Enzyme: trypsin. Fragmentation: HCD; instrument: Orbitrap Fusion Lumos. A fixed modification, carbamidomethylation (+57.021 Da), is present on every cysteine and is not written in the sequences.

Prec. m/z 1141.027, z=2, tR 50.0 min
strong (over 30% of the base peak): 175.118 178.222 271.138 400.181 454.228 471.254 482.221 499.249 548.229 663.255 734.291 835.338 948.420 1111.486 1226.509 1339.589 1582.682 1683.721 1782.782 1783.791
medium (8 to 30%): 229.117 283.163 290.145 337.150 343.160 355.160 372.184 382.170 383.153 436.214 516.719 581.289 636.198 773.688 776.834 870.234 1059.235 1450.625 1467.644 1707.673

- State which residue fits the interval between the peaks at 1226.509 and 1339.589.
  The gap equals 113.080 and corresponds to leucine or isoleucine (L/I), which has a residue mass of 113.084.

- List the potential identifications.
  1. VENGVVTDQIDYLTADEEDR [99%]

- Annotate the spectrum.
  y1 +R at 175.118, y2 +D at 290.145, y4 +EE at 548.229, y5 +D at 663.255, y6 +A at 734.291, y7 +T at 835.338, y8 +L at 948.420, y9 +Y at 1111.486, y10 +D at 1226.509, y11 +I at 1339.589, y12 +Q at 1467.644, y13 +D at 1582.682, y14 +T at 1683.721, y15 +V at 1782.782, b2 +VE at 229.117, b3 +N at 343.160, b4 +G at 400.181, b5 +V at 499.249, y12-NH3 at 1450.625, b4-H2O at 382.170, b4-NH3 at 383.153, b5-NH3 at 482.221, b6-NH3 at 581.289, a4 at 372.184, a5 at 471.254, NGV internal at 271.138, y15 M+1 at 1783.791

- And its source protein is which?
  DNA-directed RNA polymerase subunit beta (rpoB, P60281), residues 510 to 529.